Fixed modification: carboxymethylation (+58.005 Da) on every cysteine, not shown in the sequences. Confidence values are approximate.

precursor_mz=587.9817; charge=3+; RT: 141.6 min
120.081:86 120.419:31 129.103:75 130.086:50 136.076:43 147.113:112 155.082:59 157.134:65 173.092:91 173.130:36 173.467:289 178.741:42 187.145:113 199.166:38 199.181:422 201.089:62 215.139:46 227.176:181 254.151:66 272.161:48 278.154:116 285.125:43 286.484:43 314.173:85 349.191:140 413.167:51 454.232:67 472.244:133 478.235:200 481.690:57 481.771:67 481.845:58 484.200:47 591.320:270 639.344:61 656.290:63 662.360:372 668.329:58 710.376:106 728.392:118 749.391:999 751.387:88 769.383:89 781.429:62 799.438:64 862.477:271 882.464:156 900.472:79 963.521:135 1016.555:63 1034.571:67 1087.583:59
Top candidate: LLAEETAATISAIEAMK (99%)
Modified residues: none | Mass error: +0.2 ppm | Backbone bonds with an ion: 11 of 16 | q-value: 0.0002 | Protein's organism: Homo sapiens | Precursor neutral mass: 1760.923 Da
Peak labels:
129.103: y1-H2O
130.086: y1-NH3
147.113: y1
155.082: int TA-H2O
173.092: int TA
187.145: int TI-CO
199.181: a2
201.089: int AE
215.139: int TI
227.176: b2
254.151: int ISA-H2O
272.161: int ISA
278.154: y2
314.173: int LAE
349.191: y3
478.235: y4
591.320: y5
639.344: b6-H2O
662.360: y6
710.376: b7-H2O
728.392: b7
749.391: y7
862.477: y8
882.464: b9-H2O
900.472: b9
963.521: y9
1016.555: y10-H2O
1034.571: y10
1087.583: y11-H2O

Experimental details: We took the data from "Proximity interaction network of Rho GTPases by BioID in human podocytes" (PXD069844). In terms of species, the sample is from Homo sapiens. BioID proximity labelling in immortalized human podocytes with BirA-tagged RhoA, Rac1 and Cdc42 baits. Baits cover wild-type, nucleotide-free and constitutively active forms to map interactors of each nucleotide state. The sample: material: immortalized podocytes, streptavidin pulldown; treatment: BioID bait Rac1; genotype: wild type. Peptides were generated by digestion with trypsin. Measured on Orbitrap Fusion.